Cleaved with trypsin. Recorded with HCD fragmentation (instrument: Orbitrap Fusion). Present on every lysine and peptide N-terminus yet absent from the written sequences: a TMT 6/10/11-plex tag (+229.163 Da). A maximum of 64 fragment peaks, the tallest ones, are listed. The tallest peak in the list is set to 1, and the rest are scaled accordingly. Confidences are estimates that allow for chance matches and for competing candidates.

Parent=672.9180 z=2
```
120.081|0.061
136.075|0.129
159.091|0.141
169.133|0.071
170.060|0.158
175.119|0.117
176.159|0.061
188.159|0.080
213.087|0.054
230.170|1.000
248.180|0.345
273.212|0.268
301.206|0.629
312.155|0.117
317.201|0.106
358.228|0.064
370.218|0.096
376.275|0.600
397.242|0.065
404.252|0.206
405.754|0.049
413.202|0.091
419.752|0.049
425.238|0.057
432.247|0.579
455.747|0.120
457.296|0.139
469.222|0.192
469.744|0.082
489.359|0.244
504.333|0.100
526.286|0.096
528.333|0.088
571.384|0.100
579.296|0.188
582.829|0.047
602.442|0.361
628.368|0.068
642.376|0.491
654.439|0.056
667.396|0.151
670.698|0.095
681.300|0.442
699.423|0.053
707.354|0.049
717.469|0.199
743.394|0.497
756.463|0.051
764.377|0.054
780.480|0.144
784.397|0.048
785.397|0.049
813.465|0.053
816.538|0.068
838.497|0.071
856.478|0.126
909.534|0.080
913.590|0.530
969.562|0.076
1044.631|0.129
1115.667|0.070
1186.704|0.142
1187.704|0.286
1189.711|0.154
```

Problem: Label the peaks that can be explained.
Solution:
376.275 → y1
489.359 → y2
602.442 → y3
717.469 → y4
816.538 → y5
913.590 → y6
457.296 → y6(2+)
1044.631 → y7
301.206 → b1
432.247 → b2
628.368 → b4
743.394 → b5
856.478 → b6
969.562 → b7
273.212 → a1
404.252 → a2
312.155 → int. PVD
425.238 → int. PVDI
230.170 → intact tag

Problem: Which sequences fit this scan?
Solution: AMPVDILK [99%]

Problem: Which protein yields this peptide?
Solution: E3 ubiquitin-protein ligase listerin (Ltn1, Q9VW09), residues 1509 to 1516.

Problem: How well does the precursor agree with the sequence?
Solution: Error in ppm: -2.8 (calculated m/z 672.9199).

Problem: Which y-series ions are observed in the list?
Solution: y1, y2, y3, y4, y5, y6 and y7.

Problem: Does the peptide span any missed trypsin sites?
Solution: No missed cleavages.